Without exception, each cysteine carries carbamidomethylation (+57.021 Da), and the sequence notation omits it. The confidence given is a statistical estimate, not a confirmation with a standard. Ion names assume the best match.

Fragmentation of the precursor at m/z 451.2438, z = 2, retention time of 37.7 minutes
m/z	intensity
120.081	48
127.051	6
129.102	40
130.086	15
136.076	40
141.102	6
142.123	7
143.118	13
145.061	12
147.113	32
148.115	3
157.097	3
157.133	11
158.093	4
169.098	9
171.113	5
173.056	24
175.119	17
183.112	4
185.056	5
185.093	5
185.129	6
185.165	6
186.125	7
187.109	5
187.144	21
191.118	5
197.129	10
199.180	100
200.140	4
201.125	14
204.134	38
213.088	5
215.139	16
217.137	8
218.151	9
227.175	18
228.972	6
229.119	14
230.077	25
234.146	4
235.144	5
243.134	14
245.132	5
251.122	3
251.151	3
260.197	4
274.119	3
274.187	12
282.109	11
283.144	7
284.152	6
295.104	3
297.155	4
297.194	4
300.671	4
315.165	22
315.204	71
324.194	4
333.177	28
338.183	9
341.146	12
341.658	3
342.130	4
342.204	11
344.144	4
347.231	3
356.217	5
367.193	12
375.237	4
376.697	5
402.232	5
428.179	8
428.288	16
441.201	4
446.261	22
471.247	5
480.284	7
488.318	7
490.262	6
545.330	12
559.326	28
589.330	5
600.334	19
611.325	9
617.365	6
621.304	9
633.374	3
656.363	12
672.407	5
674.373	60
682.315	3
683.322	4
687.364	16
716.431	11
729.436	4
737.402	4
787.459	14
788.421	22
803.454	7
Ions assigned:
315.20 → y3
129.10 → y1-H2O
147.11 → y1
559.33 → y5
230.08 → b3
173.06 → b2
428.29 → y4
130.09 → y1-NH3
201.13 → y2-NH3
145.06 → a2
218.15 → y2
672.41 → y6
297.19 → y3-H2O
729.44 → y7
200.14 → y2-H2O
148.12 → y1 isotope
Putative IDs:
1. DGGIMLPAK - very strong
Mods: none
Elemental formula: C39H68N10O12S
Precursor error: -0.9 ppm
Bonds covered: 7 of 8
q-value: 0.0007
Observed mass: 900.473 Da

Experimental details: The sample: organism: Metallosphaera javensis and Candidatus Micrarchaeota ARM-1; material: whole cells; treatment: co-culture with symbiont ARM-1. The digest was prepared with trypsin. Acquisition: HCD on Orbitrap Exploris 480.